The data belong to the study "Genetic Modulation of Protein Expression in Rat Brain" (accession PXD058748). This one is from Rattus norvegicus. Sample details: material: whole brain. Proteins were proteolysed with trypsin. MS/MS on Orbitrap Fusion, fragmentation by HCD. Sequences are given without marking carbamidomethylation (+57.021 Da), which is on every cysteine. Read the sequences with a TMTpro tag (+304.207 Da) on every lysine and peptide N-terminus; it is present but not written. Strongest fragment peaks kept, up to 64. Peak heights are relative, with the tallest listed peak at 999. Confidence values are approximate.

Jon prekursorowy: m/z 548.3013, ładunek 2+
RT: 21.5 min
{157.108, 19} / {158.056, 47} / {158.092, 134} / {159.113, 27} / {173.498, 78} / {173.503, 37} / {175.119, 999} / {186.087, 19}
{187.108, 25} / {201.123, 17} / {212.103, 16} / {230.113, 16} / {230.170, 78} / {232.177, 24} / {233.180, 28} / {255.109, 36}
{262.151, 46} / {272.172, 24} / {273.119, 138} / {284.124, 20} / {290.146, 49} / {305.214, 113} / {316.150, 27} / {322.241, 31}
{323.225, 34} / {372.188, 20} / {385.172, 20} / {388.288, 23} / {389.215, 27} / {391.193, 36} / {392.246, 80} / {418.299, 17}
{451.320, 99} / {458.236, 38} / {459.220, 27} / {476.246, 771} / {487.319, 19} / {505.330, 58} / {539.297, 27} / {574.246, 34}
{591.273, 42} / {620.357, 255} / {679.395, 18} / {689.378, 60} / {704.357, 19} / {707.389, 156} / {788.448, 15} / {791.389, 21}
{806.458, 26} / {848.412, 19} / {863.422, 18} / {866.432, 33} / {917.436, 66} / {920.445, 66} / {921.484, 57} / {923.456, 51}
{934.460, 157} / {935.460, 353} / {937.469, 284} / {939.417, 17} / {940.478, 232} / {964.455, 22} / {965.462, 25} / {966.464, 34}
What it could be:
- SLDSVDR (prob. 99%)
Modified residues: only the fixed ones | Molecular formula: C39[13C]7H79N11[15N]2O17 | Precursor error: -1.1 ppm | Cleavages seen: 6 of 6 | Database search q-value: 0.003
Peak assignments: 157.108: y1-H2O; 158.092: y1-NH3; 159.113: int(SV-CO); 175.119: y1; 187.108: int(SV); 230.113: y4-NH3^2+; 273.119: y2-NH3; 290.146: y2; 305.214: tag ion; 316.150: int(LDS); 372.188: y3-NH3; 389.215: y3; 392.246: b1; 458.236: y4-H2O; 459.220: y4-NH3; 476.246: y4; 487.319: b2-H2O; 505.330: b2; 539.297: p-H2O^2+; 574.246: y5-NH3; 591.273: y5; 620.357: b3; 679.395: a4; 689.378: b4-H2O; 704.357: y6; 707.389: b4; 788.448: b5-H2O; 806.458: b5; 921.484: b6